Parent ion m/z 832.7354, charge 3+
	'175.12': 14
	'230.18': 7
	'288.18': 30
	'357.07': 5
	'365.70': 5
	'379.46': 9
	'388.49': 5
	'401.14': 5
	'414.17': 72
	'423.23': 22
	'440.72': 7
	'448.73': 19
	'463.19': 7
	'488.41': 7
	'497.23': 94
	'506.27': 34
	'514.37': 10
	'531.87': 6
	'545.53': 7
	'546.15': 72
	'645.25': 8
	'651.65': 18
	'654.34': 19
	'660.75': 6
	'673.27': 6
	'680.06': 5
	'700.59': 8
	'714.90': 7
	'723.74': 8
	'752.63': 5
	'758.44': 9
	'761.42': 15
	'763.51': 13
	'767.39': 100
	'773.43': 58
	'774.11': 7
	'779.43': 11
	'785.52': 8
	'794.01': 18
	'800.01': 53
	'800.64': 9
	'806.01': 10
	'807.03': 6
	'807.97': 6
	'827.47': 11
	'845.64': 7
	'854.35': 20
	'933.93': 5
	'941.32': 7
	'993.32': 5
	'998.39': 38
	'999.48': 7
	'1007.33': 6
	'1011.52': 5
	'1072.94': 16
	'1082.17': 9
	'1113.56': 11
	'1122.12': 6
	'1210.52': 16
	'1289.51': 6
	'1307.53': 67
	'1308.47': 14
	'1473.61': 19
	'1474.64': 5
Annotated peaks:
| m/z | ion |
|---|---|
| 175.12 | y1 +R |
| 288.18 | y2 +I |
| 514.37 | y4 +PE |
| 854.35 | y8 |
| 998.39 | y10 +GS |
| 1113.56 | y11 +D |
| 1210.52 | y12 +P |
| 1307.53 | y13 +P |
| 654.34 | y13²⁺ |
| 401.14 | b2 +[+229.1629]-GN |
| 758.44 | b3 +K[+229.1629] |
| 497.23 | y4-NH3 |
| 1289.51 | y13-H2O |
| 645.25 | y13-H2O²⁺ |
| 1473.61 | y15-H3PO4 |
| 827.47 | b4-H3PO4 |
| 414.17 | b4-H3PO4²⁺ |
| 546.15 | b6-H3PO4²⁺ |
| 700.59 | b9-H3PO4²⁺ |
| 379.46 | y7²⁺ or b3²⁺ |
| 800.01 | precursor-H3PO4³⁺ |
| 1308.47 | y13 isotope |
Best hit: [+229.1629]-GNK[+229.1629]S[+79.9663]PS[+79.9663]PPDGSPAATPEIR - very high, 99%
Modifications: a TMT 6/10/11-plex tag on the N-terminus, a TMT 6/10/11-plex tag on K3, phosphorylation on S4 and phosphorylation on S6 | Chemical formula: C95[13C]8H170N26[15N]2O39P2 | Theoretical neutral mass: 2495.1864 Da | Matched intensity: 53% | Bond coverage: 10 of 18 | Residues whose order the peaks leave open: G1-N2, S4-S6, G10-S11, P12-T15, P16-E17

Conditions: The origin of the sample is Homo sapiens. Recorded for this sample: material: liver biopsy; clinical group: chronic hepatitis C virus infection; treatment: before and after direct-acting antiviral therapy mixed in TMT plex. Tandem mass spectra were obtained on Orbitrap Fusion. The fragment scans are low resolution (about ±0.5 m/z).